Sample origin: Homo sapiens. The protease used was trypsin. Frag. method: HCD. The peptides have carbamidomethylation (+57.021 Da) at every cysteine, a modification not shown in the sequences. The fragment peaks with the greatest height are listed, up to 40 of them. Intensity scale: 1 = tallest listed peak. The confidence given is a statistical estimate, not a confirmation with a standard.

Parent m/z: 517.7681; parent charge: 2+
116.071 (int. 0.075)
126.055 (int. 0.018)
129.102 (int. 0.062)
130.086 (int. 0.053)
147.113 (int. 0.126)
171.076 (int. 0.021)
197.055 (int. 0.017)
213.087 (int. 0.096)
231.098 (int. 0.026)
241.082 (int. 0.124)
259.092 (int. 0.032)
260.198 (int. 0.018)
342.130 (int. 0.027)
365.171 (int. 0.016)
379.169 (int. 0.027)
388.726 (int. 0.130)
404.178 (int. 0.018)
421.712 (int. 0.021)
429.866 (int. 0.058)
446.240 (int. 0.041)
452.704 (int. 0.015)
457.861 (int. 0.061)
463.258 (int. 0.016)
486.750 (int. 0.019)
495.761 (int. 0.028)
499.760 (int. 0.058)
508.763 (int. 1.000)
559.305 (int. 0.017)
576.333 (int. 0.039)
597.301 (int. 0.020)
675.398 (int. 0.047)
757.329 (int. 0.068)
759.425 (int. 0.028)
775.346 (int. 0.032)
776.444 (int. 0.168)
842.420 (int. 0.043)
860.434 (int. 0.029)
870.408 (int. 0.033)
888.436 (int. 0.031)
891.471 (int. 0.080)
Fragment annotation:
y1: 147.113
y2: 260.198
y4: 576.333
y5: 675.398
y6: 776.444
y6(2+): 388.726
y7: 891.471
y7(2+): 446.240
b2: 259.092
b6: 775.346
b7: 888.436
y1-H2O: 129.102
y1-NH3: 130.086
y4-NH3: 559.305
y6-NH3: 759.425
b2-H2O: 241.082
b3-H2O: 342.130
b5-H2O: 597.301
b6-H2O: 757.329
b6-H2O(2+): 379.169
b7-H2O: 870.408
a1: 116.071
a2: 231.098
a7: 860.434
prec-H2O(2+): 508.763
Candidate: [+42.0106]-TDTVRCIK, secure
PTMs: acetylation on the N-terminus
Molecular formula: C42H75N13O15S
Calculated mass: 1033.5226 Da
From protein: Fibulin-1 (FBLN1, P23142)
Residues whose order the peaks leave open: R5-C6